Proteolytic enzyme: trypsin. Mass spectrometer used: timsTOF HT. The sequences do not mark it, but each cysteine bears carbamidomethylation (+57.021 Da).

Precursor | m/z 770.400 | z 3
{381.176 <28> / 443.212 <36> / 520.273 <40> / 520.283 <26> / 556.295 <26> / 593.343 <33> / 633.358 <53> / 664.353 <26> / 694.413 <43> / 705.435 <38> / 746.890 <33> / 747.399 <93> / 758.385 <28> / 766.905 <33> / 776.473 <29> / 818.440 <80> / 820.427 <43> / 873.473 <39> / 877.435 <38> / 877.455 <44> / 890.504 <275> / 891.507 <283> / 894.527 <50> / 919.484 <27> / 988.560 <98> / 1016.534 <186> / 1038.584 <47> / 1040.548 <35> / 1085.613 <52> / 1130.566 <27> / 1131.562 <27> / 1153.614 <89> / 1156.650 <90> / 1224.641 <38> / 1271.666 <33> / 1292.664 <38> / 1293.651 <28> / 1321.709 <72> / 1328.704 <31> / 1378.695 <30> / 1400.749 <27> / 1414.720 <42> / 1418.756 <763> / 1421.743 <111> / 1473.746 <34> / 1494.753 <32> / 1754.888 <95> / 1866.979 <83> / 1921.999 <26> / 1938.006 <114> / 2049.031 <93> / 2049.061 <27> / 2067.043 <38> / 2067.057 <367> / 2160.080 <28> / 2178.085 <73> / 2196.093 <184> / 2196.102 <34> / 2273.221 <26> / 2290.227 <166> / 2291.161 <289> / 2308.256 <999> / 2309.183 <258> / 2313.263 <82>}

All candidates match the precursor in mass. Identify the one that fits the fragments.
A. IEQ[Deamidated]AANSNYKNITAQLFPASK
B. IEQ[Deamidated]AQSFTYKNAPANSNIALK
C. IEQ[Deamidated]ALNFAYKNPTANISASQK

C (IEQ[Deamidated]ALNFAYKNPTANISASQK). Matched b and y fragment ions: 5 for A, 5 for B and 18 for C.

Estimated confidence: 0.95
Ions assigned: 2067.057 (y(19)), 2309.183 (precursor), 1016.534 (y(10)), 2196.093 (y(20)), 1938.006 (y(18)), 1421.743 (y(13)), 747.399 (y(7)), 2049.031 (y(19)-H2O), 1866.979 (y(17)), 818.440 (y(8)), 2178.085 (y(20)-H2O), 633.358 (y(6)), 877.455 (y(16)^2+), 820.427 (y(15)^2+), 520.273 (y(5)), 443.212 (b(4)), 1473.746 (b(13)-H2O), 746.890 (y(14)^2+), 1293.651 (b(11)), 1131.562 (y(11) 13C), 1130.566 (y(11)), 919.484 (y(9)), 556.295 (b(5))